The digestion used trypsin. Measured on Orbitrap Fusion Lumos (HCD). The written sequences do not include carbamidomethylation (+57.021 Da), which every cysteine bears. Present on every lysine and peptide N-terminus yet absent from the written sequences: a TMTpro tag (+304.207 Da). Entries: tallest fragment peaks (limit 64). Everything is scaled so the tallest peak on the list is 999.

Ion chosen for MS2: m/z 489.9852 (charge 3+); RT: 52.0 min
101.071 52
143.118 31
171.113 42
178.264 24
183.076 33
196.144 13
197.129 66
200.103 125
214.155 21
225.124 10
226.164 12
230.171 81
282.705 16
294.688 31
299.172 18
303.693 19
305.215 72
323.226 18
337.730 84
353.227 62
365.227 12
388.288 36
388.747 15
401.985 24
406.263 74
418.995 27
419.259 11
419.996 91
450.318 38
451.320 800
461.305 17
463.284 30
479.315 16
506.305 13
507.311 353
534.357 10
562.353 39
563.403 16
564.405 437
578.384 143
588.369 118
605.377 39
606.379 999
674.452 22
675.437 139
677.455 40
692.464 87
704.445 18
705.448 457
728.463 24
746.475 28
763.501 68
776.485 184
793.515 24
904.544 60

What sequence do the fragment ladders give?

A neutral mass of 1466.934 Da follows from the precursor at m/z 489.9852 with charge 3+.

y series, C-terminal residue first, counted from water plus a proton (19.018):
y1 451.320: +432.302 = K(+304.21)
y2 564.405: +113.085 = L/I
y3 692.464: +128.059 = Q
y4 763.501: +71.037 = A
Spacing between the final y ion and MH+: 704.44 = a gap, not read here

b-ion ladder, read starting at the N-terminus, from a single proton (1.007):
b1 406.263: +405.256 = T with the terminal +304.21
b2 507.311: +101.048 = T
b3 606.379: +99.068 = V
b4 705.448: +99.069 = V
b5 776.485: +71.037 = A
b6 904.544: +128.059 = Q
The whole peptide (MH+ - H2O) lies 545.39 above the last b ion, matching a mass that would fit K(+304.21) + L/I

The matched sequence, TTVVAQLK, has a theoretical mass of 1466.932 Da. The ladders do not distinguish L from I.

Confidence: 0.99
Identified fragments: immonium Q 101.071, int VA-CO 143.118, int VA 171.113, int AQ 200.103, y1²⁺ 226.164, y2²⁺ 282.705, int VAQ 299.172, cleaved tag 305.215, b1 406.263, y1 451.320, a2 479.315, b2 507.311, y2 564.405, a3 578.384, b3-H2O 588.369, b3 606.379, y3-H2O 674.452, y3-NH3 675.437, a4 677.455, y3 692.464, b4 705.448, y4-NH3 746.475, y4 763.501, b5 776.485, b6 904.544